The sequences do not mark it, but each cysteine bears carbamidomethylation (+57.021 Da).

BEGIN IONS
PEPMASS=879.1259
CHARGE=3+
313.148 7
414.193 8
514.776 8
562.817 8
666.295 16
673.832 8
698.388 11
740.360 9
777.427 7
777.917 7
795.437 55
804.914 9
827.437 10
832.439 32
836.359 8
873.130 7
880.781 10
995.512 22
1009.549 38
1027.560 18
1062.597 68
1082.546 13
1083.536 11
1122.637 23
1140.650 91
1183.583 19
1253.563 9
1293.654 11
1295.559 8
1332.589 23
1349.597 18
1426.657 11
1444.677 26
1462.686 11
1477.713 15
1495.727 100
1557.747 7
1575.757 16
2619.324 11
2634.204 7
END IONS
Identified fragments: 832.439 = y7, 995.512 = y8 +Y, 1082.546 = y9 +S, 1183.583 = y10 +T, 1495.727 = y13 +PSQ, 804.914 = y14 2+ +L, 827.437 = b7, 1027.560 = b9 +LS, 1140.650 = b10 +L, 777.427 = b14 2+, 1293.654 = y11-H2O, 1477.713 = y13-H2O, 1009.549 = b9-H2O, 1122.637 = b10-H2O, 873.130 = prec-H2O 3+
Interpretation: SMLRPLELSLPSQTSYSENEILK
Estimated confidence: 0.90
PTMs: none | Mass error: -0.6 ppm | Species: Homo sapiens | Neutral mass: 2634.356 Da | Order taken from the database: S1-E7, L8-S9, P11-Q13, S17-K23

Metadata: The specimen is from Homo sapiens. Digestion was done with trypsin. The instrument in this experiment was timsTOF Pro. Where isotope peaks gave a fragment's charge, it was converted to its singly charged m/z.